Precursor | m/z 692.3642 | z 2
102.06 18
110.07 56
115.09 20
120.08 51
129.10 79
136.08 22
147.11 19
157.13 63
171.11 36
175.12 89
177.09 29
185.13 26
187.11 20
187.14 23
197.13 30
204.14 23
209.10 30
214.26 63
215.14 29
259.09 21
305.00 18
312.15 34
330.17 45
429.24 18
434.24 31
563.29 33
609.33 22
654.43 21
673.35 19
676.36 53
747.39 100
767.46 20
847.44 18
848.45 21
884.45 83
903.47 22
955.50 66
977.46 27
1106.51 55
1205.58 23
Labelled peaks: 175.12 [y1] | 434.24 [y4] | 563.29 [y5] | 676.36 [y6] | 747.39 [y7] | 884.45 [y8] | 955.50 [y9] | 215.14 [b2] | 330.17 [b3] | 429.24 [b4] | 197.13 [b2-H2O] | 312.15 [b3-H2O] | 187.14 [a2] | 157.13 [internal-AI-CO] | 171.11 [internal-VA] | 185.13 [internal-AI] | 209.10 [internal-AH] | 102.06 [imm(E)] | 110.07 [imm(H)]
Best hit: LTDVAHAIETGTR - firm
PTMs: none; Bond coverage: 9 of 12; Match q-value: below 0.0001; Source protein: Methionine aminopeptidase 1 (map-1, P9WK21); Protein positions: 155-167; Neutral mass: 1382.714 Da; Residues whose order the peaks leave open: L1-T2, T10-T12

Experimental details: In terms of species, the sample is from Mycobacterium tuberculosis. Proteogenomic and multi-omics characterisation of Mycobacterium tuberculosis strain RUS_B0, a representative of the Beijing B0/W148 cluster, compared with reference strain H37Rv. Label-free proteomics of cultured cells was combined with genome and RNA-seq data to find expression differences, correct gene start sites and identify new genes; the H37Rv proteome came from a separate dataset. Cells grown statically in Middlebrook 7H9 with OADC, bead-beating lysis, SDS/DTT, 1D SDS-PAGE, in-gel trypsin digestion (fractionated or total load), C18 cleanup; nano-LC C18 with Q Exactive HF, data-dependent top-25 HCD. The sample: material: cells; medium: Middlebrook 7H9 with OADC; extract: whole-cell lysate, in-gel trypsin digest. Digestion was done with trypsin.